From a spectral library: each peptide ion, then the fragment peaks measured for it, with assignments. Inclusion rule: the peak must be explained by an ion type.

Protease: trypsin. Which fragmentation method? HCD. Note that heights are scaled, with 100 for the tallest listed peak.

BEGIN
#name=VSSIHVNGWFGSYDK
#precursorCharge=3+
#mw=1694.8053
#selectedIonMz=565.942
          m/z (Th)  RelativeIntensity         annotation
--------------------------------------------------------
           147.112                 40                 y1
           159.091                 28         immonium W
           159.113                 94                 a2
           187.107                 40                 b2
           262.141                 14                 y2
           338.179                  9       internal SIH
           425.210                 33                 y3
           512.236                 14                 y4
           524.282                 38                 b5
           569.256                 69                 y5
           655.314                100            y11(2+)
           716.323                 64                 y6
           798.879                  8            y14(2+)
           959.433                 24                 y8
          1073.462                 48                 y9
          1172.524                 46                y10
END
How sure: 99%

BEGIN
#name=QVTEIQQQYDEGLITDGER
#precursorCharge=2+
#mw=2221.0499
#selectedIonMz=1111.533
          m/z (Th)  RelativeIntensity         annotation
--------------------------------------------------------
           175.119                 21                 y1
           200.139                 31                 a2
           210.123                  4              b2-18
           211.108                  7              b2-17
           213.087                 12     internal TE-18
           228.134                 24                 b2
           231.097                 24        internal TE
           242.150                 10        internal IQ
           257.125                 16        internal QQ
           311.171                 11              b3-18
           312.154                 25              b3-17
           329.181                 13                 b3
           344.182                 10       internal TEI
           361.182                100                 y3
           430.231                  6                 a4
           440.213                 33              b4-18
           441.198                 38              b4-17
           458.224                 34                 b4
           472.241                  7      internal TEIQ
           476.209                 15                 y4
           543.314                  9                 a5
           553.299                 14              b5-18
           554.287                 18              b5-17
           571.306                 14                 b5
           577.258                 61                 y5
           681.360                  8              b6-18
           690.339                 30                 y6
           699.359                  5                 b6
           803.428                  9                 y7
           810.404                  9              b7-17
           860.447                 39                 y8
           971.478                  7              y9-18
           989.488                 41                 y9
          1102.524                 24   precursor-18(2+)
          1104.513                 45                y10
          1267.578                 61                y11
          1377.622                  9             y12-18
          1395.637                 41                y12
          1505.688                  9             y13-18
          1506.676                 28             y13-17
          1523.692                 33                y13
          1524.697                 34           y13 iso1
          1633.744                 10             y14-18
          1634.723                 31             y14-17
          1651.760                 43                y14
          1764.834                 21                y15
          1893.873                  8                y16
          1994.921                 12                y17
END
How sure: 99%

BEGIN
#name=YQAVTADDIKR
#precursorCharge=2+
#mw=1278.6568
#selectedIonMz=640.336
          m/z (Th)  RelativeIntensity         annotation
--------------------------------------------------------
           175.118                 18                 y1
           275.102                 12              b2-17
           292.128                 63                 b2
           363.165                 41                 b3
           549.794                  8         y10-18(2+)
           717.380                 11                 y6
           818.429                 63                 y7
           917.505                 40                 y8
           988.540                100                 y9
END
How sure: 99%

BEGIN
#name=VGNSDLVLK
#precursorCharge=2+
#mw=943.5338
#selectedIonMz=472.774
          m/z (Th)  RelativeIntensity         annotation
--------------------------------------------------------
           147.112                 30                 y1
           157.097                 18                 b2
           260.196                 46                 y2
           316.149                  9       internal SDL
           317.111                  7       internal NSD
           328.186                  7       internal DLV
           359.266                  9                 y3
           415.217                  6      internal SDLV
           430.194                  6      internal NSDL
           455.194                  6              b5-18
           569.258                  7              b6-17
           586.282                  7                 b6
           674.410                 22                 y6
           788.454                 28                 y7
           828.454                 20              y8-17
           845.471                100                 y8
END
How sure: 99%

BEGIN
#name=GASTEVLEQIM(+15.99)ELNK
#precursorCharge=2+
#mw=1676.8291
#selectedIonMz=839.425
          m/z (Th)  RelativeIntensity         annotation
--------------------------------------------------------
           147.113                 45                 y1
           198.087                 14              b3-18
           213.087                 11     internal TE-18
           215.139                 15     internal LE-28
           229.118                 13        internal EV
           231.097                 20        internal TE
           243.135                 13        internal LE
           258.107                 31        internal EQ
           261.155                 65                 y2
           277.086                 13 internal M(+15.99)E
           299.138                 28              b4-18
           339.167                 14    internal ELN-18
           353.183                 15    internal LEQ-18
           357.176                 10       internal ELN
           371.194                 56       internal LEQ
           374.239                 13                 y3
           390.168                 11 internal IM(+15.99)E
           428.178                 38              b5-18
           446.189                 15                 b5
           503.283                 43                 y4
           586.321                 16              y5-64
           650.325                 61                 y5
           763.406                 51                 y6
           874.431                 20              y7-17
           891.466                 56                 y7
           956.507                 58              y8-64
          1002.499                 15              y8-18
          1020.495                 63                 y8
          1069.589                 53              y9-64
          1133.589                100                 y9
          1168.665                 39             y10-64
          1232.655                 39                y10
          1361.700                 22                y11
END
How sure: 99%